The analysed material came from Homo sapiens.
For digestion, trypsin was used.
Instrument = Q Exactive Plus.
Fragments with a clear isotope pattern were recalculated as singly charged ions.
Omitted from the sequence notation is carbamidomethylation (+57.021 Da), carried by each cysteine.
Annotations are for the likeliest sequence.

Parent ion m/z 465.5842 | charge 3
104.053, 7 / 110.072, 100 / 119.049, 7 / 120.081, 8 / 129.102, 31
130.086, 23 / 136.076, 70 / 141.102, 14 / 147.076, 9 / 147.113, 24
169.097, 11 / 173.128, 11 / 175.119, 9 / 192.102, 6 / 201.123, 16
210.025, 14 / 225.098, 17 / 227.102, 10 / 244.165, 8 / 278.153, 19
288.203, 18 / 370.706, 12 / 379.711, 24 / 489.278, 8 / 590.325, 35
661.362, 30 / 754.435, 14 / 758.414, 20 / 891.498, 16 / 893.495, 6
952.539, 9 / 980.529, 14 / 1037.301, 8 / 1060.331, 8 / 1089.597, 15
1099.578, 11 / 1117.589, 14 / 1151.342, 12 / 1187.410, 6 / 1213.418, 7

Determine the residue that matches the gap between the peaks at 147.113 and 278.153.
The gap amounts to 131.040; the matching residue is methionine (M) at residue mass 131.040.

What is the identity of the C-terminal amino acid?
That is lysine (K).

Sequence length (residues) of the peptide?
The peptide has 11 residues.

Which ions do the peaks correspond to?
imm M: 104.053
imm H: 110.072
imm F: 120.081
y1-H2O: 129.102
y1-NH3: 130.086
y1: 147.113
b2: 225.098
y2: 278.153
b6: 754.435
b7: 891.498
a9: 1089.597
b9-H2O: 1099.578
b9: 1117.589

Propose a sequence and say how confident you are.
{"HSLFIRHPEMK": "very high"}